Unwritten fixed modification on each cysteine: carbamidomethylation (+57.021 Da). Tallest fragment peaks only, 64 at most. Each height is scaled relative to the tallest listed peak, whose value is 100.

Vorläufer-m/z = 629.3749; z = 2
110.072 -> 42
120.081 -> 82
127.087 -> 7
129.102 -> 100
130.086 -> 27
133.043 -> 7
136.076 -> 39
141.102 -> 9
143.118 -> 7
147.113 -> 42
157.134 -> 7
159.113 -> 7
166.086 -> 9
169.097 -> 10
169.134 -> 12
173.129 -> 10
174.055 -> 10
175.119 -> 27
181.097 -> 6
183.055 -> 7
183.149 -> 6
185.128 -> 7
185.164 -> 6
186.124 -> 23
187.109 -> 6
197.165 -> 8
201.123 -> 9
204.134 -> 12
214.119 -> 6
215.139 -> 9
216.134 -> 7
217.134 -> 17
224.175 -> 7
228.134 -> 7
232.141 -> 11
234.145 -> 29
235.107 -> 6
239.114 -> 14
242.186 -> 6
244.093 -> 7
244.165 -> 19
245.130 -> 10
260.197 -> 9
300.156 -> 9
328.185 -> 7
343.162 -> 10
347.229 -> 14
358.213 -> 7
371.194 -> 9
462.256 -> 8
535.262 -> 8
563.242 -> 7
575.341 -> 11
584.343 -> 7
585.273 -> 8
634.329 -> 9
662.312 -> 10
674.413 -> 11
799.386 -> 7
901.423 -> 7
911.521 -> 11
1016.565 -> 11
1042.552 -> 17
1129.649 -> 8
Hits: {"KLENVVLDLSK": "99%"}
Molecular formula: C56H100N14O18 | Precursor mass error: +1.0 ppm | Share of listed intensity explained: 35% | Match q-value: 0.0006 | Organism: Spodoptera frugiperda | Observed mass: 1256.735 Da
Peak identities:
110.072 -> 42 unassigned
120.081 -> 82 unassigned
127.087 -> 7 unassigned
129.102 -> 100 y1-H2O
130.086 -> 27 y1-NH3
133.043 -> 7 unassigned
136.076 -> 39 unassigned
141.102 -> 9 unassigned
143.118 -> 7 unassigned
147.113 -> 42 y1
157.134 -> 7 unassigned
159.113 -> 7 unassigned
166.086 -> 9 unassigned
169.097 -> 10 unassigned
169.134 -> 12 unassigned
173.129 -> 10 unassigned
174.055 -> 10 unassigned
175.119 -> 27 unassigned
181.097 -> 6 unassigned
183.055 -> 7 unassigned
183.149 -> 6 unassigned
185.128 -> 7 unassigned
185.164 -> 6 unassigned
186.124 -> 23 unassigned
187.109 -> 6 unassigned
197.165 -> 8 unassigned
201.123 -> 9 unassigned
204.134 -> 12 unassigned
214.119 -> 6 unassigned
215.139 -> 9 unassigned
216.134 -> 7 y2-H2O
217.134 -> 17 unassigned
224.175 -> 7 b2-H2O
228.134 -> 7 unassigned
232.141 -> 11 unassigned
234.145 -> 29 y2
235.107 -> 6 unassigned
239.114 -> 14 unassigned
242.186 -> 6 b2
244.093 -> 7 unassigned
244.165 -> 19 unassigned
245.130 -> 10 unassigned
260.197 -> 9 unassigned
300.156 -> 9 unassigned
328.185 -> 7 int. VLD
343.162 -> 10 int. ENV
347.229 -> 14 y3
358.213 -> 7 unassigned
371.194 -> 9 unassigned
462.256 -> 8 y4
535.262 -> 8 unassigned
563.242 -> 7 unassigned
575.341 -> 11 y5
584.343 -> 7 b5
585.273 -> 8 unassigned
634.329 -> 9 unassigned
662.312 -> 10 unassigned
674.413 -> 11 y6
799.386 -> 7 unassigned
901.423 -> 7 unassigned
911.521 -> 11 b8
1016.565 -> 11 y9
1042.552 -> 17 unassigned
1129.649 -> 8 y10

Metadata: The study's record names Spodoptera frugiperda and Trichoplusia ni. Conditions of this sample: strain: Sf21; material: cells; extract: tryptic peptides, high pH reversed-phase prefractionated; method: MaxQuant Andromeda peak list, HCD FTMS. Digestion protease: trypsin. Note that fragments of known charge are reported as if singly charged.